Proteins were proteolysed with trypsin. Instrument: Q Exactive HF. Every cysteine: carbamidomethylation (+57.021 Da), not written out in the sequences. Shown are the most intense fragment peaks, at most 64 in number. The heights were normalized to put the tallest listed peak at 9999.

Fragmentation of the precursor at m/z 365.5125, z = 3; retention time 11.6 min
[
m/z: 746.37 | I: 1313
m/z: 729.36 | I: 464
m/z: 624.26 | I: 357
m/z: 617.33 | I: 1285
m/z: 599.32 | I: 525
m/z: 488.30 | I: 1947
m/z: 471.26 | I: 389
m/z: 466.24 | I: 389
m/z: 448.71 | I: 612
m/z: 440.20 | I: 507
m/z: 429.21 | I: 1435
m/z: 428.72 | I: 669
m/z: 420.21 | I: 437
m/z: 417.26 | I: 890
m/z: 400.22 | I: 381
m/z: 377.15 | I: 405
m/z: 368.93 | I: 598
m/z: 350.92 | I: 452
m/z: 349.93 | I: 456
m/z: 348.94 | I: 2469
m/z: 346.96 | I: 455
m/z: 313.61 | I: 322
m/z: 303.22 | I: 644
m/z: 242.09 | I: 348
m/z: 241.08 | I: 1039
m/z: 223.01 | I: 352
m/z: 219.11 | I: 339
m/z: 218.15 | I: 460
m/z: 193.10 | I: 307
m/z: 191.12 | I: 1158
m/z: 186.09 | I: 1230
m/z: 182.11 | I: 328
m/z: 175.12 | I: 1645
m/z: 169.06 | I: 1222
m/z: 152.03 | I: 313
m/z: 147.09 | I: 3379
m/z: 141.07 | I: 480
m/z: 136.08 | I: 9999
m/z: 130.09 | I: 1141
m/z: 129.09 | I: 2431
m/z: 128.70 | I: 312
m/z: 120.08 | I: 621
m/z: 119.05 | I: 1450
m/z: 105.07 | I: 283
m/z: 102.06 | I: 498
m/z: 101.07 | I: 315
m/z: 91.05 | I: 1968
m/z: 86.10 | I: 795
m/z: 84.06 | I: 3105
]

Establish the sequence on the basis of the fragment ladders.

The precursor is at m/z 365.5125, its charge is 3+, and its neutral mass is 1093.516 Da.

y ladder, read from the C-terminal end, beginning with water plus a proton (19.018):
y1 175.12: +156.10 = R
y2 303.22: +128.10 = K
y3 417.26: +114.04 = N
y4 488.30: +71.04 = A
y5 617.33: +129.03 = E
y6 746.37: +129.04 = E
MH+ minus the last y ion: 348.15 = a gap, not read here

So far the sequence reads <348.15>EEANKR, with masses in place of the unread parts.

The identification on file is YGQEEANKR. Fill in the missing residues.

348.15 Da is YGQ, whose residues add up to 348.143.
Its calculated mass is 1093.515 Da, and the precursor gives 1093.516.

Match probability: 99%
Assigned peaks: 101.07 [immonium Q]; 102.06 [immonium E]; 136.08 [immonium Y]; 175.12 [y1]; 186.09 [int GQ]; 193.10 [a2]; 303.22 [y2]; 400.22 [y3-17]; 417.26 [y3]; 428.72 [y7-18^2]; 429.21 [y7-17^2]; 466.24 [y8^2]; 471.26 [y4-17]; 488.30 [y4]; 599.32 [y5-18]; 617.33 [y5]; 729.36 [y6-17]; 746.37 [y6]